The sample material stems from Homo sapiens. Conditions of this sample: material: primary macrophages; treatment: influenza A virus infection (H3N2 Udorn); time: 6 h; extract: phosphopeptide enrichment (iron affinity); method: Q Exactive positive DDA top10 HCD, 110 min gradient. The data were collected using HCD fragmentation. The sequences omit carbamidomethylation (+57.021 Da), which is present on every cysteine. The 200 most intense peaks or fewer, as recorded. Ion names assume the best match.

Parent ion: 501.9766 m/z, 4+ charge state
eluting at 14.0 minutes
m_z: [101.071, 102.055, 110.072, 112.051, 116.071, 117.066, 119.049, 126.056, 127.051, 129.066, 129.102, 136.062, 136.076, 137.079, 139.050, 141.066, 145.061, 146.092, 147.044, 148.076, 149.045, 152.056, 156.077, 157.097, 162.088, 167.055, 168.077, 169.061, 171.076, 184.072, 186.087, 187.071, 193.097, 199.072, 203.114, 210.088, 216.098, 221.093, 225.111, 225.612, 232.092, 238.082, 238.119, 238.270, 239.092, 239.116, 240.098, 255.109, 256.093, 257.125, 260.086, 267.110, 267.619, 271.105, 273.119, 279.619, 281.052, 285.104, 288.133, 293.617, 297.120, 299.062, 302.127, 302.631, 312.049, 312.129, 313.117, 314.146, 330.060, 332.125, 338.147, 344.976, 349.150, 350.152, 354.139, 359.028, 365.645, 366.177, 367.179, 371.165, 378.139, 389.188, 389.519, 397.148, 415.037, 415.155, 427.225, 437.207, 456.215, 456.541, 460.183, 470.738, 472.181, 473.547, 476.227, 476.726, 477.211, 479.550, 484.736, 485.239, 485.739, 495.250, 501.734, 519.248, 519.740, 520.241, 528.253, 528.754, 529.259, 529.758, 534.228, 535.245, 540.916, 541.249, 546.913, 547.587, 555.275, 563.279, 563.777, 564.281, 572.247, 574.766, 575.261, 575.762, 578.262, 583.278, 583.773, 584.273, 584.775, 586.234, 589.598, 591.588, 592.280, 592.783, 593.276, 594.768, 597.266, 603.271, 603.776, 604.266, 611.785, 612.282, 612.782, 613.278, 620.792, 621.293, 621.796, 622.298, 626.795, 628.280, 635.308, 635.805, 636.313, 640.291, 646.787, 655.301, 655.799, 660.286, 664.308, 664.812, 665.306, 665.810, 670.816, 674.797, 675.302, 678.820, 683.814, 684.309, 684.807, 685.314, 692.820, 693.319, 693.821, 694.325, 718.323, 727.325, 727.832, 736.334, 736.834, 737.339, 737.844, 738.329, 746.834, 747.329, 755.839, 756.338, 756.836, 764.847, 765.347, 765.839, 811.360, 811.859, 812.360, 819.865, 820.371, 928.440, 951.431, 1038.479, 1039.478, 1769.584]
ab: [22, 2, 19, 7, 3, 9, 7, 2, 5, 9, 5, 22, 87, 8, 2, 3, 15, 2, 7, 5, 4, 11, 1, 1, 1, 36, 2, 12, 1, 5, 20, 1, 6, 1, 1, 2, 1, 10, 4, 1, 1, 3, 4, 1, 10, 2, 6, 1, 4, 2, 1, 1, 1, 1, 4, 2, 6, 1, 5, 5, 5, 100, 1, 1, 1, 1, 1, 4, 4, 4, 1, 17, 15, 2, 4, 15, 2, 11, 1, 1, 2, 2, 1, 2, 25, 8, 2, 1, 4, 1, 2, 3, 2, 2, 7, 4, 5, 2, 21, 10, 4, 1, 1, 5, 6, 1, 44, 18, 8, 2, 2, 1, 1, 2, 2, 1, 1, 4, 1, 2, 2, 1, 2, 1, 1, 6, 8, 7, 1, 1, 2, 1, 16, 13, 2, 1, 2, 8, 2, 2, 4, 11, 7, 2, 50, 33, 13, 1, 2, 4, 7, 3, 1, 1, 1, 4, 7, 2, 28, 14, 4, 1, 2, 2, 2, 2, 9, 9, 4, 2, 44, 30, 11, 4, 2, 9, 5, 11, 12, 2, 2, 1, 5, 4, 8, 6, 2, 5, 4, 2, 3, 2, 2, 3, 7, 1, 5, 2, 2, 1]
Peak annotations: 136.076 -> imm. Y, 620.792 -> y12++, 692.820 -> y14++, 528.253 -> y10++, 621.293 -> y12++ isotope, 693.319 -> y14++ isotope, 664.308 -> y13++, 101.071 -> imm. Q, 484.736 -> y9++, 186.087 -> internal-GQ, 110.072 -> imm. H, 528.754 -> y10++ isotope, 592.280 -> y11++, 349.150 -> b3, 145.061 -> internal-GS, 664.812 -> y13++ isotope, 621.796 -> y12++ 2nd isotope, 592.783 -> y11++ isotope, 736.834 -> y15++ isotope, 612.282 -> y12-NH3++, 736.334 -> y15++, 693.821 -> y14++ 2nd isotope, 221.093 -> b2, 485.239 -> y9++ isotope, 684.309 -> y14-NH3++, 727.325 -> y15-H2O++, 117.066 -> internal-GS-CO, 683.814 -> y14-H2O++, 755.839 -> y16-H2O++, 137.079 -> imm. Y isotope, 583.773 -> y11-NH3++, 415.155 -> y4, 529.259 -> y10++ 2nd isotope, 612.782 -> y12-NH3++ isotope, 476.227 -> y9-NH3++, 584.273 -> y11-NH3++ isotope, 655.799 -> y13-NH3++, 756.338 -> y16-H2O++ isotope, 193.097 -> a2, 583.278 -> y11-H2O++, 519.740 -> y10-NH3++, 951.431 -> y9-NH3, 764.847 -> y16++, 477.211 -> b4, 127.051 -> internal-GS-H2O, 727.832 -> y15-H2O++ isotope, 519.248 -> y10-H2O++, 611.785 -> y12-H2O++, 765.347 -> y16++ isotope, 655.301 -> y13-H2O++, 684.807 -> y14-NH3++ isotope, 273.119 -> internal-QGS, 628.280 -> y6, 694.325 -> y14++ 3rd isotope, 332.125 -> b3-NH3, 485.739 -> y9++ 2nd isotope, 314.146 -> internal-GQQ, 476.726 -> y9-NH3++ isotope, 819.865 -> y17-H2O++, 1038.479 -> y10-NH3, 257.125 -> internal-QQ, 685.314 -> y14-NH3++ 2nd isotope, 534.228 -> b5, 756.836 -> y16-H2O++ 2nd isotope, 613.278 -> y12-NH3++ 2nd isotope, 460.183 -> b4-NH3, 350.152 -> b3 isotope, 529.758 -> y10++ 3rd isotope, 737.844 -> y15++ 3rd isotope, 737.339 -> y15++ 2nd isotope, 1039.478 -> y10-NH3 isotope, 397.148 -> y4-H2O, 255.109 -> internal-QGS-H2O, 520.241 -> y10-NH3++ isotope, 371.165 -> internal-GQQG, 622.298 -> y12++ 3rd isotope, 232.092 -> internal-SGS, 584.775 -> y11-NH3++ 2nd isotope, 216.098 -> internal-QS, 260.086 -> y3-H2O
Top candidate: YGQQGSGSGQSPSRGRHGSD (confidence 0.99)
Mods: none
Formula: C78H121N31O32
Monoisotopic mass: 2003.8794 Da
Precursor mass error: -1.0 ppm
Explained intensity: 60%
Bonds covered: 12 of 19
Protein match: Hornerin (HRNR, Q86YZ3)
Residues: 649-668
Protein's organism: Homo sapiens